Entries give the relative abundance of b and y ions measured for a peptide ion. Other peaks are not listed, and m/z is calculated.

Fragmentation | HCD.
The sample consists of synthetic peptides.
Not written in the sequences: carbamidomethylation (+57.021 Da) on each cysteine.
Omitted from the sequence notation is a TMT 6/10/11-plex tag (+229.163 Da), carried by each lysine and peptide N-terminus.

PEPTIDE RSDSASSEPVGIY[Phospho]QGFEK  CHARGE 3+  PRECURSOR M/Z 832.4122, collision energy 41
(294.669 : 250) = b3^2
(338.185 : 40) = b4^2
(376.276 : 999) = y1
(386.271 : 130) = b1
(417.219 : 170) = b6^2
(460.735 : 130) = b7^2
(505.318 : 420) = y2
(525.257 : 450) = b8^2
(573.783 : 589) = b9^2
(588.330 : 310) = b3
(623.317 : 120) = b10^2
(651.828 : 180) = b11^2
(652.387 : 110) = y3
(709.408 : 629) = y4
(746.399 : 60) = b5
(833.431 : 170) = b6
(837.467 : 170) = y5
(920.464 : 90) = b7
(1049.506 : 390) = b8
(1080.496 : 100) = y6
(1302.649 : 100) = b11

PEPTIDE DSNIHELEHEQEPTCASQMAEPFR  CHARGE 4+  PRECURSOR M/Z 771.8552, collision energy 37
(175.119 : 340) = y1
(345.197 : 100) = b1
(398.711 : 150) = b5^2
(419.240 : 639) = y3
(463.232 : 280) = b6^2
(478.567 : 80) = b10^3
(519.775 : 110) = b7^2
(521.253 : 170) = b11^3
(546.272 : 240) = b3
(548.283 : 190) = y4
(564.267 : 350) = b12^3
(584.296 : 320) = b8^2
(596.618 : 140) = b13^3
(619.320 : 589) = y5
(630.301 : 40) = b14^3
(652.825 : 270) = b9^2
(659.356 : 400) = b4
(717.347 : 509) = b10^2
(750.360 : 589) = y6
(781.376 : 529) = b11^2
(796.415 : 130) = b5
(845.897 : 999) = b12^2
(846.379 : 599) = b20^3
(878.419 : 220) = y7
(894.424 : 90) = b13^2
(925.458 : 150) = b6
(944.947 : 60) = b14^2
(965.451 : 380) = y8
(1036.488 : 180) = y9
(1038.542 : 160) = b7
(1167.584 : 260) = b8
(1196.519 : 150) = y10
(1394.619 : 70) = y12

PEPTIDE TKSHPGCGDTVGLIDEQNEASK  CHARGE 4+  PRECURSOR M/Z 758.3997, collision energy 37
(331.218 : 30) = b1
(376.276 : 340) = y1
(456.787 : 240) = b4^2
(463.308 : 609) = y2
(466.912 : 80) = b9^3
(500.594 : 90) = b10^3
(505.313 : 20) = b5^2
(533.617 : 40) = b11^3
(533.824 : 30) = b6^2
(534.345 : 589) = y3
(552.624 : 310) = b12^3
(590.319 : 30) = b13^3
(613.839 : 40) = b7^2
(642.350 : 30) = b8^2
(663.387 : 220) = y4
(666.356 : 40) = b15^3
(699.864 : 390) = b9^2
(709.370 : 20) = b16^3
(750.387 : 270) = b10^2
(752.056 : 30) = b17^3
(777.430 : 280) = y5
(799.922 : 230) = b11^2
(828.432 : 999) = b12^2
(874.449 : 20) = y14^2
(884.974 : 390) = b13^2
(905.489 : 40) = y6
(912.567 : 240) = b4
(941.516 : 70) = b14^2
(999.030 : 170) = b15^2
(1063.551 : 70) = b16^2
(1127.581 : 30) = b17^2
(1149.558 : 50) = y8

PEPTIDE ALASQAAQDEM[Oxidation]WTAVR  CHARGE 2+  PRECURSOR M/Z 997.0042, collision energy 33
(175.119 : 548) = y1
(274.187 : 97) = y2
(301.207 : 999) = b1
(345.224 : 193) = y3
(414.291 : 967) = b2
(446.272 : 129) = y4
(485.328 : 838) = b3
(572.361 : 387) = b4
(632.352 : 129) = y5
(700.419 : 419) = b5
(771.456 : 451) = b6
(779.387 : 64) = y6
(842.493 : 290) = b7
(908.429 : 161) = y7
(970.552 : 226) = b8
(1023.456 : 32) = y8
(1085.579 : 322) = b9
(1214.621 : 193) = b10
(1222.552 : 64) = y10
(1293.589 : 64) = y11
(1508.680 : 64) = y13
(1579.717 : 32) = y14

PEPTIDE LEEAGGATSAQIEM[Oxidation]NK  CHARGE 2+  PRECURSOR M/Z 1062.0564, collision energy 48
(343.254 : 909) = b1
(376.276 : 390) = y1
(472.297 : 999) = b2
(490.319 : 230) = y2
(601.339 : 869) = b3
(672.377 : 330) = b4
(729.398 : 210) = b5
(786.419 : 450) = b6
(857.457 : 240) = b7
(958.504 : 90) = b8
(1045.536 : 90) = b9
(1116.573 : 40) = b10
(1244.632 : 40) = b11

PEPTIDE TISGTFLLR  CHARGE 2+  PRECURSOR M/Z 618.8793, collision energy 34
(175.119 : 999) = y1
(288.203 : 70) = y2
(331.218 : 440) = b1
(401.287 : 40) = y3
(444.302 : 190) = b2
(531.334 : 140) = b3
(548.355 : 40) = y4
(588.355 : 110) = b4
(649.403 : 30) = y5
(689.403 : 370) = b5
(706.425 : 110) = y6
(793.457 : 340) = y7
(836.472 : 649) = b6
(906.541 : 310) = y8
(949.556 : 589) = b7
(1062.640 : 250) = b8

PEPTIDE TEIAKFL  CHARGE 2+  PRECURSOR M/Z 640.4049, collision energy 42
(279.170 : 30) = y2
(331.218 : 310) = b1
(460.260 : 999) = b2
(501.323 : 240) = b5^2
(573.345 : 529) = b3
(574.858 : 90) = b6^2
(636.428 : 250) = y3
(644.382 : 460) = b4
(707.465 : 310) = y4
(820.549 : 130) = y5
(949.592 : 100) = y6

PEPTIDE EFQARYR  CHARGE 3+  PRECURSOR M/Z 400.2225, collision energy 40
(175.119 : 889) = y1
(247.645 : 20) = y3^2
(283.164 : 20) = y4^2
(338.182 : 310) = y2
(347.193 : 30) = y5^2
(359.213 : 999) = b1
(420.727 : 200) = y6^2
(431.243 : 20) = b5^2
(494.283 : 30) = y3
(506.281 : 380) = b2
(565.320 : 30) = y4
(634.340 : 160) = b3
(693.379 : 20) = y5
(705.377 : 50) = b4
(840.448 : 40) = y6

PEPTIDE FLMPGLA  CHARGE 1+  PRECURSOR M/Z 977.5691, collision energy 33
(203.139 : 20) = y2
(357.213 : 130) = y4
(377.239 : 480) = b1
(488.254 : 30) = y5
(490.323 : 999) = b2
(621.363 : 979) = b3
(718.416 : 30) = b4
(775.437 : 100) = b5
(888.521 : 80) = b6

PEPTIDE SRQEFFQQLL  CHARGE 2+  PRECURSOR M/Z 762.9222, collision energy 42
(132.102 : 150) = y1
(245.186 : 100) = y2
(317.202 : 70) = b1
(439.240 : 300) = b5^2
(473.303 : 180) = b2
(512.774 : 470) = b6^2
(576.804 : 999) = b7^2
(601.362 : 50) = b3
(640.833 : 430) = b8^2
(697.375 : 20) = b9^2
(730.405 : 270) = b4
(877.473 : 200) = b5
(1024.541 : 260) = b6
(1152.600 : 260) = b7
(1280.658 : 60) = b8

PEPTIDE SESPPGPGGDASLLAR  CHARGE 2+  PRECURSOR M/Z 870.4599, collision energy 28
(175.119 : 170) = y1
(246.156 : 40) = y2
(317.202 : 150) = b1
(359.240 : 30) = y3
(446.245 : 539) = b2
(533.277 : 999) = b3
(555.799 : 60) = y12^2
(559.356 : 40) = y5
(604.325 : 609) = y13^2
(630.393 : 749) = y6
(647.841 : 30) = y14^2
(784.404 : 150) = b6
(802.442 : 30) = y8
(859.463 : 20) = y9
(956.516 : 110) = y10
(1013.537 : 120) = y11
(1110.526 : 470) = b10
(1207.643 : 639) = y13
(1294.675 : 300) = y14
(1381.680 : 30) = b13
(1423.718 : 40) = y15
(1494.764 : 30) = b14
(1565.801 : 60) = b15

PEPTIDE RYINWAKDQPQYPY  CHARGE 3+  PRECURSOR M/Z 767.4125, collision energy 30
(182.081 : 20) = y1
(279.134 : 999) = y2
(386.271 : 30) = b1
(388.734 : 20) = b4^2
(442.197 : 150) = y3
(481.774 : 20) = b5^2
(517.293 : 20) = b6^2
(662.419 : 10) = b3
(667.309 : 30) = y5
(695.922 : 50) = b7^2
(753.435 : 769) = b8^2
(776.462 : 20) = b4
(817.464 : 270) = b9^2
(865.991 : 30) = b10^2
(930.020 : 420) = b11^2
(1011.552 : 150) = b12^2
(1033.578 : 10) = b6